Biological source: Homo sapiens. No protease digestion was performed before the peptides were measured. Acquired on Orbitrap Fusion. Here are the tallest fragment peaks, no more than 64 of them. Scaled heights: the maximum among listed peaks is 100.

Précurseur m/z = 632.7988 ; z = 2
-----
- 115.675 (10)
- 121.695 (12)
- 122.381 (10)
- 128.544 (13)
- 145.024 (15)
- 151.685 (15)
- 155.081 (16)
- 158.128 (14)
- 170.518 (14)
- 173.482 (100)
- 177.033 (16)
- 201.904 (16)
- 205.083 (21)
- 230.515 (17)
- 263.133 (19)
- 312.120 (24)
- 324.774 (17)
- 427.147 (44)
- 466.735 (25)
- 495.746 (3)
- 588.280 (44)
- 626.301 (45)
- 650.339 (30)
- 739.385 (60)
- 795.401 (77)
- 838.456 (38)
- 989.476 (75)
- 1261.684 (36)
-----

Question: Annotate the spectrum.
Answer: 205.08 y2, 626.30 y6, 739.39 y7, 838.46 y8, 312.12 b3, 427.15 b4, 795.40 b7, 466.74 b8^2, 989.48 b9, 588.28 b11^2, 155.08 a2

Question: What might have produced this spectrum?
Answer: (pyro)-QAEDVIRHGADA [99%]

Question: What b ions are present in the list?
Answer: b3, b4, b7, b8, b9 and b11.

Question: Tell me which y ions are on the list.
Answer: y2, y6, y7 and y8.

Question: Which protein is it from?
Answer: Dermokine (DMKN, Q6E0U4), residues 116 to 127.

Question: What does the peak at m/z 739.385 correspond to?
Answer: It is y7 at m/z 739.385: the last 7 residues (IRHGADA), charge 1+.